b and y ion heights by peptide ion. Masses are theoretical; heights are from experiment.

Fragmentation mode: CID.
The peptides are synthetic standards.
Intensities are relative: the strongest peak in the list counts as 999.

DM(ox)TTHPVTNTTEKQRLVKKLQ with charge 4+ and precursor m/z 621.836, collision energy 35
[
- 194.631,4 "y3(2+)"
- 243.506,9 "y6(3+)"
- 260.160,50 "y2"
- 263.070,127 "b2"
- 295.540,4 "y7(3+)"
- 301.616,17 "b5(2+)"
- 308.213,3 "y5(2+)"
- 338.226,16 "y8(3+)"
- 350.142,16 "b6(2+)"
- 364.117,40 "b3"
- 388.255,56 "y3"
- 450.200,15 "b8(2+)"
- 465.165,28 "b4"
- 491.561,118 "b13(3+)"
- 506.835,59 "y8(2+)"
- 507.221,91 "b9(2+)"
- 516.350,80 "y4"
- 529.318,55 "y13(3+)"
- 534.247,19 "b14(3+)"
- 557.745,135 "b10(2+)"
- 570.882,166 "y9(2+)"
- 586.281,125 "b15(3+)"
- 596.023,46 "y15(3+)"
- 602.224,470 "b5"
- 615.419,1 "y5"
- 623.976,42 "b16(3+)"
- 635.404,180 "y10(2+)"
- 672.790,14 "b12(2+)"
- 685.928,275 "y11(2+)"
- 699.697,49 "b18(3+)"
- 728.503,55 "y6"
- 736.451,395 "y12(2+)"
- 736.838,395 "b13(2+)"
- 790.437,36 "y20(3+)"
- 793.473,395 "y13(2+)"
- 798.345,63 "b7"
- 800.867,63 "b14(2+)"
- 843.997,314 "y14(2+)"
- 884.604,36 "y7"
- 893.531,107 "y15(2+)"
- 899.393,40 "b8"
- 935.460,11 "b16(2+)"
- 942.057,999 "y16(2+)"
- 1010.587,39 "y17(2+)"
- 1012.663,12 "y8"
- 1013.436,38 "b9"
- 1049.042,4 "b18(2+)"
- 1111.634,5 "y19(2+)"
- 1114.483,11 "b10"
- 1140.758,6 "y9"
- 1169.631,1 "b20(2+)"
- 1215.531,3 "b11"
- 1269.800,2 "y10"
- 1344.574,12 "b12"
- 1370.848,1 "y11"
- 1472.669,1 "b13"
- 1686.986,1 "y14"
]

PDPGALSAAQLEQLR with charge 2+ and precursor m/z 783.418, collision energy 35
[
- 288.203,14 "y2"
- 310.140,1 "b3"
- 367.161,4 "b4"
- 416.262,47 "y3"
- 429.246,1 "y7(2+)"
- 438.198,32 "b5"
- 508.280,1 "y9(2+)"
- 545.304,65 "y4"
- 551.282,76 "b6"
- 564.822,3 "y10(2+)"
- 600.341,1 "y11(2+)"
- 628.852,1 "y12(2+)"
- 638.314,33 "b7"
- 658.388,62 "y5"
- 677.378,999 "y13(2+)"
- 709.352,45 "b8"
- 734.891,16 "y14(2+)"
- 786.447,12 "y6"
- 857.484,138 "y7"
- 908.447,28 "b10"
- 928.521,105 "y8"
- 1015.553,232 "y9"
- 1021.531,39 "b11"
- 1128.637,102 "y10"
- 1150.574,30 "b12"
- 1199.674,20 "y11"
- 1256.696,14 "y12"
- 1278.632,14 "b13"
- 1353.749,31 "y13"
- 1391.717,22 "b14"
- 1468.775,2 "y14"
]

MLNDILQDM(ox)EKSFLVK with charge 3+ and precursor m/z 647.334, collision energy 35
[
- 245.132,52 "b2"
- 246.181,7 "y2"
- 359.175,16 "b3"
- 359.265,16 "y3"
- 361.234,3 "y6(2+)"
- 474.202,26 "b4"
- 499.273,12 "y8(2+)"
- 506.334,4 "y4"
- 556.786,32 "y9(2+)"
- 587.286,38 "b5"
- 593.366,10 "y5"
- 620.816,86 "y10(2+)"
- 674.318,1 "b11(2+)"
- 677.358,250 "y11(2+)"
- 700.370,13 "b6"
- 717.834,3 "b12(2+)"
- 721.461,4 "y6"
- 733.900,93 "y12(2+)"
- 791.368,157 "b13(2+)"
- 791.413,157 "y13(2+)"
- 828.428,8 "b7"
- 847.910,4 "b14(2+)"
- 848.435,999 "y14(2+)"
- 850.503,53 "y7"
- 897.444,15 "b15(2+)"
- 904.977,207 "y15(2+)"
- 943.455,5 "b8"
- 997.539,4 "y8"
- 1090.491,2 "b9"
- 1112.566,3 "y9"
- 1219.533,1 "b10"
- 1240.624,1 "y10"
- 1353.708,1 "y11"
- 1581.819,1 "y13"
]

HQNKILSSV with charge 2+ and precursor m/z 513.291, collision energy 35
[
- 205.118,267 "y2"
- 254.635,4 "b4(2+)"
- 266.125,385 "b2"
- 292.150,241 "y3"
- 311.177,44 "b5(2+)"
- 367.719,242 "b6(2+)"
- 380.168,158 "b3"
- 380.732,116 "y7(2+)"
- 405.234,125 "y4"
- 411.235,261 "b7(2+)"
- 444.761,97 "y8(2+)"
- 454.751,364 "b8(2+)"
- 508.263,1 "b4"
- 518.318,35 "y5"
- 621.347,200 "b5"
- 646.413,113 "y6"
- 734.431,999 "b6"
- 760.456,920 "y7"
- 821.463,215 "b7"
- 888.515,507 "y8"
- 908.495,22 "b8"
]

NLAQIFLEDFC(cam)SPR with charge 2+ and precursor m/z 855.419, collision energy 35
[
- 272.172,81 "y2"
- 299.171,73 "b3"
- 359.204,265 "y3"
- 427.230,94 "b4"
- 512.232,31 "y8(2+)"
- 519.234,201 "y4"
- 540.314,251 "b5"
- 585.766,3 "y9(2+)"
- 642.308,41 "y10(2+)"
- 666.303,232 "y5"
- 687.382,161 "b6"
- 706.337,57 "y11(2+)"
- 741.856,146 "y12(2+)"
- 781.330,509 "y6"
- 798.398,12 "y13(2+)"
- 800.466,257 "b7"
- 910.372,698 "y7"
- 929.509,175 "b8"
- 1023.456,496 "y8"
- 1044.536,109 "b9"
- 1170.525,999 "y9"
- 1191.604,116 "b10"
- 1283.609,316 "y10"
- 1351.635,242 "b11"
- 1411.667,148 "y11"
- 1438.667,111 "b12"
- 1482.705,77 "y12"
- 1535.720,2 "b13"
]

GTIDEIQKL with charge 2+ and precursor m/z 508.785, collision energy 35
[
- 159.076,53 "b2"
- 251.173,1 "y4(2+)"
- 260.197,783 "y2"
- 272.160,36 "b3"
- 373.208,3 "y6(2+)"
- 387.187,141 "b4"
- 388.255,300 "y3"
- 429.750,856 "y7(2+)"
- 443.237,523 "b8(2+)"
- 480.274,57 "y8(2+)"
- 501.340,78 "y4"
- 516.230,209 "b5"
- 629.314,398 "b6"
- 630.382,313 "y5"
- 745.409,841 "y6"
- 757.373,999 "b7"
- 858.493,292 "y7"
- 885.468,678 "b8"
]

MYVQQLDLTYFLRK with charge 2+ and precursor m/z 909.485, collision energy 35
[
- 295.111,156 "b2"
- 303.214,66 "y2"
- 394.180,118 "b3"
- 416.298,79 "y3"
- 470.784,17 "y7(2+)"
- 522.238,81 "b4"
- 528.298,11 "y8(2+)"
- 563.366,277 "y4"
- 648.869,68 "y10(2+)"
- 650.297,143 "b5"
- 712.898,254 "y11(2+)"
- 726.430,420 "y5"
- 762.433,785 "y12(2+)"
- 763.381,248 "b6"
- 827.477,556 "y6"
- 836.432,90 "b13(2+)"
- 843.964,229 "y13(2+)"
- 878.408,364 "b7"
- 940.561,999 "y7"
- 991.492,87 "b8"
- 1055.588,839 "y8"
- 1092.539,65 "b9"
- 1168.672,699 "y9"
- 1255.603,24 "b10"
- 1296.731,500 "y10"
- 1402.671,34 "b11"
- 1424.790,236 "y11"
- 1515.755,23 "b12"
- 1523.858,73 "y12"
- 1671.856,48 "b13"
- 1686.921,5 "y13"
]

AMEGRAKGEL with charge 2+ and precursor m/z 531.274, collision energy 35
[
- 203.085,212 "b2"
- 259.153,1 "y5(2+)"
- 261.145,28 "y2"
- 318.166,56 "y3"
- 332.127,42 "b3"
- 337.203,14 "y6(2+)"
- 365.714,249 "y7(2+)"
- 372.695,46 "b7(2+)"
- 389.149,3 "b4"
- 401.205,58 "b8(2+)"
- 430.235,558 "y8(2+)"
- 446.261,84 "y4"
- 465.727,999 "b9(2+)"
- 495.755,422 "y9(2+)"
- 517.298,90 "y5"
- 545.250,100 "b5"
- 616.287,105 "b6"
- 673.399,46 "y6"
- 730.421,419 "y7"
- 744.382,759 "b7"
- 801.404,134 "b8"
- 859.463,727 "y8"
- 930.446,34 "b9"
- 990.504,17 "y9"
]

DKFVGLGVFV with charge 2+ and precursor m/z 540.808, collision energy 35
[
- 244.129,55 "b2"
- 265.155,656 "y2"
- 274.147,1 "b5(2+)"
- 359.200,1 "b7(2+)"
- 364.223,18 "y3"
- 391.198,77 "b3"
- 408.734,24 "b8(2+)"
- 421.245,471 "y4"
- 482.269,276 "b9(2+)"
- 490.266,954 "b4"
- 534.329,22 "y5"
- 547.287,22 "b5"
- 591.350,942 "y6"
- 660.372,999 "b6"
- 690.419,101 "y7"
- 717.393,51 "b7"
- 816.461,869 "b8"
- 837.487,212 "y8"
- 963.530,254 "b9"
- 965.582,3 "y9"
]

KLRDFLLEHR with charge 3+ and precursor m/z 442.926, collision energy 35
[
- 156.593,74 "y2(2+)"
- 175.119,584 "y1"
- 221.114,74 "y3(2+)"
- 242.186,327 "b2"
- 257.161,174 "b4(2+)"
- 277.656,225 "y4(2+)"
- 312.178,999 "y2"
- 330.695,96 "b5(2+)"
- 334.198,144 "y5(2+)"
- 387.237,654 "b6(2+)"
- 398.287,366 "b3"
- 407.732,572 "y6(2+)"
- 441.220,60 "y3"
- 465.246,77 "y7(2+)"
- 508.300,242 "b8(2+)"
- 513.314,500 "b4"
- 543.296,400 "y8(2+)"
- 554.305,899 "y4"
- 576.830,322 "b9(2+)"
- 599.838,825 "y9(2+)"
- 660.383,109 "b5"
- 667.389,60 "y5"
- 773.467,182 "b6"
- 814.457,106 "y6"
- 886.551,32 "b7"
- 929.484,2 "y7"
- 1015.594,16 "b8"
]

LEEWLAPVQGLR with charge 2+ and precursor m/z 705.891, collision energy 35
[
- 243.134,39 "b2"
- 288.203,8 "y2"
- 335.206,1 "y6(2+)"
- 345.224,40 "y3"
- 372.177,53 "b3"
- 427.266,11 "y8(2+)"
- 473.283,42 "y4"
- 520.306,7 "y9(2+)"
- 558.256,129 "b4"
- 572.352,7 "y5"
- 584.827,79 "y10(2+)"
- 649.349,8 "y11(2+)"
- 669.404,999 "y6"
- 671.340,448 "b5"
- 740.441,834 "y7"
- 742.377,529 "b6"
- 839.430,5 "b7"
- 853.525,253 "y8"
- 938.498,29 "b8"
- 1039.605,102 "y9"
- 1066.557,37 "b9"
- 1123.578,6 "b10"
- 1168.647,35 "y10"
- 1236.662,36 "b11"
- 1297.690,1 "y11"
]

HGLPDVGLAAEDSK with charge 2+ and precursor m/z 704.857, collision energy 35
[
- 234.145,47 "y2"
- 308.172,204 "b3"
- 349.172,28 "y3"
- 367.190,1 "y7(2+)"
- 395.216,3 "b8(2+)"
- 405.224,4 "b4"
- 430.735,5 "b9(2+)"
- 445.235,1 "y9(2+)"
- 466.253,5 "b10(2+)"
- 478.214,26 "y4"
- 502.748,15 "y10(2+)"
- 520.251,99 "b5"
- 549.251,43 "y5"
- 551.275,33 "y11(2+)"
- 588.288,1 "b12(2+)"
- 607.817,50 "y12(2+)"
- 619.320,58 "b6"
- 620.289,82 "y6"
- 631.804,7 "b13(2+)"
- 636.328,4 "y13(2+)"
- 676.341,28 "b7"
- 733.373,18 "y7"
- 789.425,48 "b8"
- 790.394,124 "y8"
- 860.462,53 "b9"
- 889.463,171 "y9"
- 931.500,48 "b10"
- 1004.490,21 "y10"
- 1060.542,48 "b11"
- 1101.542,999 "y11"
- 1175.569,196 "b12"
- 1214.626,140 "y12"
- 1262.601,26 "b13"
- 1271.648,128 "y13"
]

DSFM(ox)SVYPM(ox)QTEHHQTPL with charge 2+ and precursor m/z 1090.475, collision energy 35
[
- 330.202,19 "y3"
- 350.135,7 "b3"
- 458.261,24 "y4"
- 497.170,61 "b4"
- 584.202,32 "b5"
- 595.320,34 "y5"
- 619.285,33 "y10(2+)"
- 667.812,13 "y11(2+)"
- 683.271,89 "b6"
- 732.379,94 "y6"
- 749.343,51 "y12(2+)"
- 793.319,25 "b13(2+)"
- 798.877,18 "y13(2+)"
- 842.393,87 "y14(2+)"
- 846.334,186 "b7"
- 861.421,58 "y7"
- 861.848,58 "b14(2+)"
- 915.911,65 "y15(2+)"
- 925.877,128 "b15(2+)"
- 943.387,28 "b8"
- 962.469,139 "y8"
- 976.401,674 "b16(2+)"
- 989.445,64 "y16(2+)"
- 1024.927,111 "b17(2+)"
- 1032.961,281 "y17(2+)"
- 1090.422,2 "b9"
- 1090.528,2 "y9"
- 1218.481,20 "b10"
- 1237.563,30 "y10"
- 1319.528,22 "b11"
- 1334.616,999 "y11"
- 1448.571,20 "b12"
- 1497.679,473 "y12"
- 1585.630,35 "b13"
- 1596.748,28 "y13"
- 1683.780,42 "y14"
- 1722.689,40 "b14"
- 1830.815,1 "y15"
- 1850.747,31 "b15"
- 1951.795,16 "b16"
]

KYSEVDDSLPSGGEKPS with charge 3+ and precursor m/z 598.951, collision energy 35
[
- 190.102,1 "b3(2+)"
- 203.103,62 "y2"
- 259.134,2 "y5(2+)"
- 292.166,4 "b2"
- 304.158,2 "b5(2+)"
- 331.161,23 "y7(2+)"
- 331.198,23 "y3"
- 361.671,5 "b6(2+)"
- 379.198,3 "b3"
- 379.688,999 "y8(2+)"
- 419.185,5 "b7(2+)"
- 436.230,13 "y9(2+)"
- 460.240,14 "y4"
- 462.701,27 "b8(2+)"
- 479.746,9 "y10(2+)"
- 508.240,11 "b4"
- 517.262,59 "y5"
- 519.243,178 "b9(2+)"
- 537.259,33 "y11(2+)"
- 567.769,50 "b10(2+)"
- 574.283,107 "y6"
- 607.309,21 "b5"
- 611.285,51 "b11(2+)"
- 639.796,32 "b12(2+)"
- 644.307,11 "y13(2+)"
- 661.315,66 "y7"
- 668.307,17 "b13(2+)"
- 722.336,19 "b6"
- 732.828,34 "b14(2+)"
- 752.344,25 "y15(2+)"
- 758.368,395 "y8"
- 796.876,609 "b15(2+)"
- 833.876,60 "y16(2+)"
- 837.362,16 "b7"
- 845.402,19 "b16(2+)"
- 871.452,5 "y9"
- 924.395,83 "b8"
- 958.484,5 "y10"
- 1037.479,495 "b9"
- 1073.511,1 "y11"
- 1134.531,1 "b10"
- 1188.538,1 "y12"
- 1221.563,1 "b11"
- 1278.585,1 "b12"
- 1287.606,1 "y13"
- 1335.606,1 "b13"
- 1464.649,4 "b14"
]